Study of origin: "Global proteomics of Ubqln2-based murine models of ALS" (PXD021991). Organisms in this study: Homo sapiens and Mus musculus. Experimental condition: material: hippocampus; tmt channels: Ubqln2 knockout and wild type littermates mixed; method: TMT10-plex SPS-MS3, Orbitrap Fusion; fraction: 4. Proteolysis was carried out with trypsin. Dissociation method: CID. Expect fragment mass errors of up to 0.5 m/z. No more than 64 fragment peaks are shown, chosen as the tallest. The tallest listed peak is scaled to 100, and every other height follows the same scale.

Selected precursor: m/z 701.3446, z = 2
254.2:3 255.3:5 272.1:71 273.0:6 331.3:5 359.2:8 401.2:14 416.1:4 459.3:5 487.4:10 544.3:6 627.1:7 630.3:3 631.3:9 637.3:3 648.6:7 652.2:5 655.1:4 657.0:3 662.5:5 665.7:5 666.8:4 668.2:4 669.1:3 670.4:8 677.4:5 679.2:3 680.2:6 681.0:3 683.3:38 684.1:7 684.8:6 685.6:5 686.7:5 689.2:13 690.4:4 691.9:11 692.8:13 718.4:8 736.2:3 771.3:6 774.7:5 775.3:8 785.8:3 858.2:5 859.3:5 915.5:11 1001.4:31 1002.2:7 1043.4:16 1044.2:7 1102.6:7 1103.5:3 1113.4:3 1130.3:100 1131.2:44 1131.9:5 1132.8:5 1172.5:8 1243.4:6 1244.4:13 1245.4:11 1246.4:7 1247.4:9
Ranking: {"(tmt)-EGAGSSGPEEPR": "99%"}
Modifications: a TMT 6/10/11-plex tag on the N-terminus | Monoisotopic mass: 1400.6735 Da | Precursor error: +0.8 ppm | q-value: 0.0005 | From protein: Bridging integrator 2 (Bin2, D3Z6Q9) | Residues: 459-470 | Observed mass: 1400.675 Da
Marked peaks:
272.1  y2
401.2  y3
627.1  y5
771.3  y7
858.2  y8
915.5  y9
1043.4  y11
359.2  b1
416.1  b2
487.4  b3
544.3  b4
631.3  b5
718.4  b6
775.3  b7
1001.4  b9
1130.3  b10
254.2  y2-H2O
331.3  a1
459.3  a3
1002.2  b9 iso1
1131.2  b10 iso1